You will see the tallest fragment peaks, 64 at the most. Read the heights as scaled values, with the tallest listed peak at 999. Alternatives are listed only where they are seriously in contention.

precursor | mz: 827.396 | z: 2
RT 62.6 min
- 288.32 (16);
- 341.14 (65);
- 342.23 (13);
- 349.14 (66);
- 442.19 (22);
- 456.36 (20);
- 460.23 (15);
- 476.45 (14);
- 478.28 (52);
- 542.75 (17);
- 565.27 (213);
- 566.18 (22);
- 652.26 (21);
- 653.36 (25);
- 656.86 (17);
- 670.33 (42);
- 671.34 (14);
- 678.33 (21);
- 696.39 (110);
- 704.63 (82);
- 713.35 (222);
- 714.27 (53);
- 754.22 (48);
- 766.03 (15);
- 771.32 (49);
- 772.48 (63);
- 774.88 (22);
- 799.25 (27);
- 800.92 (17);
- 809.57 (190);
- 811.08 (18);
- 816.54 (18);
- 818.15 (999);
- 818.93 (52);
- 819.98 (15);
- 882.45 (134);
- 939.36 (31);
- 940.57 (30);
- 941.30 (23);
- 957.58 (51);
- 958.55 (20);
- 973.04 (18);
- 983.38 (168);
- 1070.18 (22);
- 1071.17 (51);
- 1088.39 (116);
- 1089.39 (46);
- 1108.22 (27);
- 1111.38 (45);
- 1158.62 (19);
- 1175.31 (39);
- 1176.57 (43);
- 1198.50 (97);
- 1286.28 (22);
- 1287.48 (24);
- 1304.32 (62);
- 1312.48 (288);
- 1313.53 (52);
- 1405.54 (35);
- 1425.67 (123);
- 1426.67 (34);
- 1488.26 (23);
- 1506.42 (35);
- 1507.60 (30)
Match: NIINSQTWMSETTK picked at isotope +1 - 60% or N[Deamidated]IINSQTWMSETTK - 30%
Precursor neutral mass: 1652.777 Da (M+1 peak)
Identified fragments (top candidate):
- 288.32 (16) (none);
- 341.14 (65) (b3);
- 342.23 (13) (none);
- 349.14 (66) (y3);
- 442.19 (22) (none);
- 456.36 (20) (none);
- 460.23 (15) (none);
- 476.45 (14) (none);
- 478.28 (52) (y4);
- 542.75 (17) (none);
- 565.27 (213) (y5);
- 566.18 (22) (y5 isotope);
- 652.26 (21) (b6-H2O);
- 653.36 (25) (b6-NH3);
- 656.86 (17) (none);
- 670.33 (42) (b6);
- 671.34 (14) (b6 isotope);
- 678.33 (21) (y6-H2O);
- 696.39 (110) (y6);
- 704.63 (82) (none);
- 713.35 (222) (y12^2+);
- 714.27 (53) (none);
- 754.22 (48) (b7-NH3);
- 766.03 (15) (none);
- 771.32 (49) (b7);
- 772.48 (63) (none);
- 774.88 (22) (none);
- 799.25 (27) (none);
- 800.92 (17) (none);
- 809.57 (190) (none);
- 811.08 (18) (none);
- 816.54 (18) (none);
- 818.15 (999) (prec-H2O^2+);
- 818.93 (52) (none);
- 819.98 (15) (none);
- 882.45 (134) (y7);
- 939.36 (31) (b8-H2O);
- 940.57 (30) (none);
- 941.30 (23) (none);
- 957.58 (51) (b8);
- 958.55 (20) (b8 isotope);
- 973.04 (18) (none);
- 983.38 (168) (y8);
- 1070.18 (22) (none);
- 1071.17 (51) (none);
- 1088.39 (116) (b9);
- 1089.39 (46) (b9 isotope);
- 1108.22 (27) (none);
- 1111.38 (45) (y9);
- 1158.62 (19) (none);
- 1175.31 (39) (b10);
- 1176.57 (43) (none);
- 1198.50 (97) (y10);
- 1286.28 (22) (none);
- 1287.48 (24) (b11-NH3);
- 1304.32 (62) (none);
- 1312.48 (288) (y11);
- 1313.53 (52) (y11 isotope);
- 1405.54 (35) (b12);
- 1425.67 (123) (y12);
- 1426.67 (34) (y12 isotope);
- 1488.26 (23) (none);
- 1506.42 (35) (none);
- 1507.60 (30) (none)

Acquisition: Sample conditions: medium: YCFA medium. Proteolysis: trypsin. For these spectra the fragmentation method was CID. Expect fragment mass errors of up to 0.5 m/z.